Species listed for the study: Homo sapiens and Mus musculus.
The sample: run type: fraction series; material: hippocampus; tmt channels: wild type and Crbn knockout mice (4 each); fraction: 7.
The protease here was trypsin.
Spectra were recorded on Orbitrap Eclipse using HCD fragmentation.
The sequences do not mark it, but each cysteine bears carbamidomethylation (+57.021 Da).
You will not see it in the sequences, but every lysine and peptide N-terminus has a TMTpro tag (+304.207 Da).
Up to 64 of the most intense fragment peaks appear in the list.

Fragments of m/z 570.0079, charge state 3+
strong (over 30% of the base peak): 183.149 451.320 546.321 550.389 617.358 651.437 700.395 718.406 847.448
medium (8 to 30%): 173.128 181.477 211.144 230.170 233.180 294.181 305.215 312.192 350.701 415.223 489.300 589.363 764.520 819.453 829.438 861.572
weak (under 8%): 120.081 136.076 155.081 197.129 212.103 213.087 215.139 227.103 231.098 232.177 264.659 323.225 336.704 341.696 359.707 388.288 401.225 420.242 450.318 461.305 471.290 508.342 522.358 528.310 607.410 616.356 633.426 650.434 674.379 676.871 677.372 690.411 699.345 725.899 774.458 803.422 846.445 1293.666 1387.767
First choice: PSGATEPITVK
Match probability: 0.99
Monoisotopic mass: 1707.0064 Da; Precursor mass error: -2.6 ppm; Matched intensity: 78%; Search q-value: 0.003; Order not shown by the fragments: P1-S2
Assignments: 451.320 = y1 | 847.448 = b6 | 651.437 = y3 | 183.149 = internal PI-CO | 617.358 = b4 | 550.389 = y2 | 546.321 = b3 | 700.395 = b5-H2O | 718.406 = b5 | 305.215 = intact tag | 294.181 = internal PIT-H2O | 819.453 = a6 | 489.300 = b2 | 211.144 = internal PI | 829.438 = b6-H2O | 589.363 = a4 | 861.572 = y5 | 764.520 = y4 | 312.192 = internal PIT | 690.411 = a5 | 528.310 = b3-H2O | 215.139 = internal IT | 461.305 = a2 | 213.087 = internal TE-H2O | 231.098 = internal TE | 471.290 = b2-H2O | 197.129 = internal IT-H2O | 633.426 = y3-H2O | 227.103 = internal EP